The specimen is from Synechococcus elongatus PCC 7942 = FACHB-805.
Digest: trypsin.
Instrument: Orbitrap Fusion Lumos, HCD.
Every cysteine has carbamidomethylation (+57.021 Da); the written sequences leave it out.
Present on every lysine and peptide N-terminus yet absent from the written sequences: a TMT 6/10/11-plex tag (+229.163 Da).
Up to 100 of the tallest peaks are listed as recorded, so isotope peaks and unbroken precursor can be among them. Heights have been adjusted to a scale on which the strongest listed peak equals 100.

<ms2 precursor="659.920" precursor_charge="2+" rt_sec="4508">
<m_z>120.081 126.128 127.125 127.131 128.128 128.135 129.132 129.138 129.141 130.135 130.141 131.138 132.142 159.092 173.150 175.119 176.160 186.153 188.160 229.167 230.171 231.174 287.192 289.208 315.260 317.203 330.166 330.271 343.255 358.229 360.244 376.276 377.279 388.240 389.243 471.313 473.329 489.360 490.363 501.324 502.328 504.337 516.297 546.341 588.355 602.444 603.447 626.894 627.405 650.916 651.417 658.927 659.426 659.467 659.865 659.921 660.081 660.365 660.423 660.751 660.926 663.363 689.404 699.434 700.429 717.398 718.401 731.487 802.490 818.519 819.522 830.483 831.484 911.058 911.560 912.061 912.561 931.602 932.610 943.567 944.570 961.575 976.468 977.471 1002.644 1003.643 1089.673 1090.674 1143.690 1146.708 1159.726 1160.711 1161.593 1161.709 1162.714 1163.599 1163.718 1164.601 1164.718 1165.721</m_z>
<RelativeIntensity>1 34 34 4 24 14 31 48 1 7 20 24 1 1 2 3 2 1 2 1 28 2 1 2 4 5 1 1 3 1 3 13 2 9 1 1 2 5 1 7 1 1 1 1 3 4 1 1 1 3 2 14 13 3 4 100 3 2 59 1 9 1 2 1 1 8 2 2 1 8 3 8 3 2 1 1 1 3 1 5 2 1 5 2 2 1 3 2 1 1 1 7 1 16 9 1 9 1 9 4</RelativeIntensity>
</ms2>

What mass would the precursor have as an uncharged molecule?
Multiplying (m/z − 1.00728) by 2 gives a neutral mass of 1317.825 Da.

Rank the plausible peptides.
SAISELIK (prob. 99%)

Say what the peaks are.
mz,ion
126.128,tag reporter
127.125,tag reporter
127.131,tag reporter
128.128,tag reporter
128.135,tag reporter
129.132,tag reporter
129.138,tag reporter
129.141,tag reporter
130.135,tag reporter
130.141,tag reporter
131.138,tag reporter
132.142,tag reporter 13C
230.171,intact tag
231.174,intact tag 13C
289.208,a1
317.203,b1
330.166,internal ISE
360.244,a2
376.276,y1
377.279,y1 13C
388.240,b2
389.243,b2 13C
473.329,a3
489.360,y2
490.363,y2 13C
501.324,b3
502.328,b3 13C
588.355,b4
602.444,y3
603.447,y3 13C
650.916,p-H2O++
651.417,p-H2O++ 13C
659.921,p++
660.423,p++ 13C
660.926,p++ 13C2
689.404,a5
717.398,b5
718.401,b5 13C
731.487,y4
802.490,a6
818.519,y5
819.522,y5 13C
830.483,b6
831.484,b6 13C
931.602,y6
932.610,y6 13C
943.567,b7
944.570,b7 13C
1002.644,y7
1003.643,y7 13C

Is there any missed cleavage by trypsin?
Count: 0.

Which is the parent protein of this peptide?
ANL58 (Synpcc7942_B2655, Q8KUT3), residues 241 to 248.